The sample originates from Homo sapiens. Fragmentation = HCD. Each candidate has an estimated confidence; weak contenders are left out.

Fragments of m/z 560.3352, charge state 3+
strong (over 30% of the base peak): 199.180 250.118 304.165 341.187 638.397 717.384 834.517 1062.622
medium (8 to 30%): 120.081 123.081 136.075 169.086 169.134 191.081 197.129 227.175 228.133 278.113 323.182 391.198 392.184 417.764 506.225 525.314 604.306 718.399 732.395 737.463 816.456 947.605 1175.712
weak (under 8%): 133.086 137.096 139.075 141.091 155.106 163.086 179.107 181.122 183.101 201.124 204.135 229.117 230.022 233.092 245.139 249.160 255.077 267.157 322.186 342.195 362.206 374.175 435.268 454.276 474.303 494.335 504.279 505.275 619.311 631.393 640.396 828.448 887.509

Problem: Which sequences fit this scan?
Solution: LLNYIDLPVLAIHGK
Confidence: very strong, 99%

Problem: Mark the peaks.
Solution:
- imm(Y), 136.08
- PV-CO internal, 169.13
- PV internal, 197.13
- a2, 199.18
- ID-CO internal, 201.12
- y2, 204.14
- b2, 227.18
- LN internal, 228.13
- ID internal, 229.12
- NY-CO internal, 250.12
- NY internal, 278.11
- AIH internal, 322.19
- y3-H2O, 323.18
- y3, 341.19
- LNY internal, 391.20
- y8^2, 417.76
- LAIH internal, 435.27
- y4, 454.28
- y9^2, 474.30
- PVLAI internal, 494.34
- b4, 504.28
- NYID internal, 506.23
- y5, 525.31
- PVLAIH internal, 631.39
- y6, 638.40
- y13-NH3^2, 718.40
- b6, 732.40
- y7, 737.46
- b7-NH3, 828.45
- y8, 834.52
- y9, 947.61
- y10, 1062.62
- y11, 1175.71

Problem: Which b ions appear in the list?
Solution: b2, b4 and b6.

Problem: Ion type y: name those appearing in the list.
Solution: y2, y3, y4, y5, y6, y7, y8, y9, y10 and y11.